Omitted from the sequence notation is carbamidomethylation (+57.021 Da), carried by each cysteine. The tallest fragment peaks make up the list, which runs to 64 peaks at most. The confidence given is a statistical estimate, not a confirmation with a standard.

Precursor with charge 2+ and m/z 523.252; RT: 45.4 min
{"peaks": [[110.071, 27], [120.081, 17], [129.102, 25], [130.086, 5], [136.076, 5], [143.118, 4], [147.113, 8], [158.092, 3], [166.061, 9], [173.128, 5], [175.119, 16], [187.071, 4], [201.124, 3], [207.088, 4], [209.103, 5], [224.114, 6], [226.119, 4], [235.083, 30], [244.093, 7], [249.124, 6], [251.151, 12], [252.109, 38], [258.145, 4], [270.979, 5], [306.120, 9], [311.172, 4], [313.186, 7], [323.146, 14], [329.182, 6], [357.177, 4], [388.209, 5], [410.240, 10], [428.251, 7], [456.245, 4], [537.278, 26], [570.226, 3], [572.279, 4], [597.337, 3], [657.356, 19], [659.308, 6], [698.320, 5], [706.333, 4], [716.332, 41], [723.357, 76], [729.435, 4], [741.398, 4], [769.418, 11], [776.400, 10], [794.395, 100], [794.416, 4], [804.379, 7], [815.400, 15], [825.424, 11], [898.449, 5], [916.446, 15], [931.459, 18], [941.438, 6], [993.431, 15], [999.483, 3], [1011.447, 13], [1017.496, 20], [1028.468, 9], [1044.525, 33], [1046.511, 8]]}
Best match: NHAWGSAFR, high, 99%
Modified residues: none
Chemical formula: C47H64N16O12
Theoretical neutral mass: 1044.4890 Da
Observed mass: 1044.489 Da
Termini: one end was not made by the enzyme
Order not shown by the fragments: G5-F8
Assignments:
m/z 175.119: y1
m/z 537.278: y5
m/z 723.357: y6
m/z 794.395: y7
m/z 931.459: y8
m/z 252.109: b2
m/z 323.146: b3
m/z 158.092: y1-NH3
m/z 706.333: y6-NH3
m/z 235.083: b2-NH3
m/z 306.120: b3-NH3
m/z 224.114: a2
m/z 209.103: HA internal
m/z 110.071: immonium H
m/z 120.081: immonium F

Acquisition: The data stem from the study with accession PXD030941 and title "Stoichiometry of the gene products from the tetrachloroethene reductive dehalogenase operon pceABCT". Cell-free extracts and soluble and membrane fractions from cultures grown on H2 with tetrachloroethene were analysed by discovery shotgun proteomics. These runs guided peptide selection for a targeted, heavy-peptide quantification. Digestion enzyme: trypsin. Acquisition was done on Orbitrap Exploris 480.